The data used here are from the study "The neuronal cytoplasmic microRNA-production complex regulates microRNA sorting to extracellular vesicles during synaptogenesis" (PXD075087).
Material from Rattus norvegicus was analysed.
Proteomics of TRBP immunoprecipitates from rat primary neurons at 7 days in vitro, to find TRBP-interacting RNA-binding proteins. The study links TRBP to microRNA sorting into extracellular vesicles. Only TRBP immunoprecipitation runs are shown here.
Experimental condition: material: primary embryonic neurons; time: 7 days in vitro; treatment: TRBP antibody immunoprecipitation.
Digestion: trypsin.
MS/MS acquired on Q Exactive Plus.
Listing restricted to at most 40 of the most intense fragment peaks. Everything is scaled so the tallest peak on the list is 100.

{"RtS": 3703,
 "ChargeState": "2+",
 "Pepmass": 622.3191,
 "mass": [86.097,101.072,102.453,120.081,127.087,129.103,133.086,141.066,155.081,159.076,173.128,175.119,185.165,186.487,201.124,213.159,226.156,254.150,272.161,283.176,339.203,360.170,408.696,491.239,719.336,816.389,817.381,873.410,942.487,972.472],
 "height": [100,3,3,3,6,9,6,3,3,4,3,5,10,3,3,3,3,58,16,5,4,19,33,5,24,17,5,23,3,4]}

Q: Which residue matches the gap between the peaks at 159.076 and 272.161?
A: Spacing 113.085 -> leucine or isoleucine (L/I), residue mass 113.084.

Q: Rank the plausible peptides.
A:
#1 ASIVGPPMGC(cam)VR [very strong]

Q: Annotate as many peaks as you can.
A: {"imm. L/I": 86.097, "internal GP-CO": 127.087, "b(2)-H2O": 141.066, "internal GP": 155.081, "b(2)": 159.076, "internal SI-CO": 173.128, "y(1)": 175.119, "internal IV-CO": 185.165, "internal SI": 201.124, "internal IV": 213.159, "b(3)-H2O": 254.150, "b(3)": 272.161, "y(6)²⁺": 360.170, "y(7)²⁺": 408.696, "y(4)": 491.239, "y(6)": 719.336, "y(7)": 816.389, "y(8)": 873.410, "y(9)": 972.472}

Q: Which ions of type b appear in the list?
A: b2 and b3.

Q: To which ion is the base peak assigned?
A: That's imm. L/I at m/z 86.097, in other words the immonium ion of leucine or isoleucine.

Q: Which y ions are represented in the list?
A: y1, y4, y6, y7, y8 and y9.

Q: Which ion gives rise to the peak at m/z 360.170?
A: The peak at m/z 360.170 is y(6)²⁺: the last 6 residues (PMGCVR), charge 2+.